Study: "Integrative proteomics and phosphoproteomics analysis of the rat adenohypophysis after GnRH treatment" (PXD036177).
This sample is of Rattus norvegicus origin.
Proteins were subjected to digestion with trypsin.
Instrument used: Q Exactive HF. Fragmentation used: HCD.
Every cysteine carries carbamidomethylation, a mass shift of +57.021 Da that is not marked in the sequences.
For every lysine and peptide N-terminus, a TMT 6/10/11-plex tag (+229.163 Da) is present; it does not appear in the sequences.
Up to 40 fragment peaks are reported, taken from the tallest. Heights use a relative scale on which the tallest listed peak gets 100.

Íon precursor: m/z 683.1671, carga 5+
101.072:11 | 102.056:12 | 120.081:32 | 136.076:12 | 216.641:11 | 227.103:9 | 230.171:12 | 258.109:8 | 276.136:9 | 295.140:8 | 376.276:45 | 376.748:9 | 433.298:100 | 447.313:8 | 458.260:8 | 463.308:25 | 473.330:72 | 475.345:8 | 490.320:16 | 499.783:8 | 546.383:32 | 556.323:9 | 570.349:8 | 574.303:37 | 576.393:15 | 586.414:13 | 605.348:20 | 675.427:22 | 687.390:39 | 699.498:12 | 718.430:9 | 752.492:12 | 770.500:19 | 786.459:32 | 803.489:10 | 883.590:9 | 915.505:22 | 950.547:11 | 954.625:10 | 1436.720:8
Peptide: TNEIVEEQYTPQSLATLESVFQELGK [90%]
PTMs: only the fixed ones
Formula: C146[13C]8H245N33[15N]2O51
Calculated mass: 3410.7863 Da
Cleavages seen: 11 of 25
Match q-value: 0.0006
Stretches of unproven order: T1-E3, E7-T10, P11-V20
Peak labels: 101.072 imm. Q; 102.056 imm. E; 120.081 imm. F; 136.076 imm. Y; 230.171 whole tag; 258.109 internal-EQ; 276.136 internal-FQ; 376.276 y(1); 433.298 y(2); 546.383 y(3); 574.303 b(3); 675.427 y(4); 687.390 b(4); 786.459 b(5); 803.489 y(5); 915.505 b(6); 950.547 y(6); 1436.720 b(10)
Likely co-fragmented peptide: LLGGVTIAQGGVLPNIQAVLLPK (4+, m/z 683.18): 473.330 y(2); 586.414 y(3); 699.498 y(4); 770.500 b(6); 883.590 b(7); 954.625 b(8)